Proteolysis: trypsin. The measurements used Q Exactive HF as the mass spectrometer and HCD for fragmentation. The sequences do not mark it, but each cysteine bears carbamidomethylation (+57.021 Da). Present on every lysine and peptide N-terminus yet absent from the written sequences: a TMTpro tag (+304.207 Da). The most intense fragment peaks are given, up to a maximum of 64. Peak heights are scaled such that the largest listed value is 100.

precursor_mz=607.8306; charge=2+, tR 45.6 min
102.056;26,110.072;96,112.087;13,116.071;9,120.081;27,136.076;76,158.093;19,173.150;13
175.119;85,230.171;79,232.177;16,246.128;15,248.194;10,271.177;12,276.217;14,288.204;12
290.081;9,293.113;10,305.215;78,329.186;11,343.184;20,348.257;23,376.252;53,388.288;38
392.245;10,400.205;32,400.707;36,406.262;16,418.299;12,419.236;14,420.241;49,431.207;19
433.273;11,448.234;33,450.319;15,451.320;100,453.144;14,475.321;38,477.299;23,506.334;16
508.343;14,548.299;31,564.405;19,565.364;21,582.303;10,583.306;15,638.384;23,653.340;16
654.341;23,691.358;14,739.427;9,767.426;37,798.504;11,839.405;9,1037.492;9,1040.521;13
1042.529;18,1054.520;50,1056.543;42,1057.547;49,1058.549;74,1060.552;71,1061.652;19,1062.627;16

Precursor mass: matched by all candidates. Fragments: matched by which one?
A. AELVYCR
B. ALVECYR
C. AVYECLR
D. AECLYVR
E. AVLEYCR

C, that is, AVYECLR.

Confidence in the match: very strong
What each peak is: 175.119 -> y1, 288.204 -> y2, 448.234 -> y3, 839.405 -> y6, 376.252 -> b1, 475.321 -> b2, 638.384 -> b3, 767.426 -> b4, 158.093 -> y1-NH3, 271.177 -> y2-NH3, 431.207 -> y3-NH3, 348.257 -> a1, 739.427 -> a4, 453.144 -> int(YEC), 102.056 -> imm(E), 112.087 -> imm(R-NH3), 136.076 -> imm(Y), 305.215 -> whole tag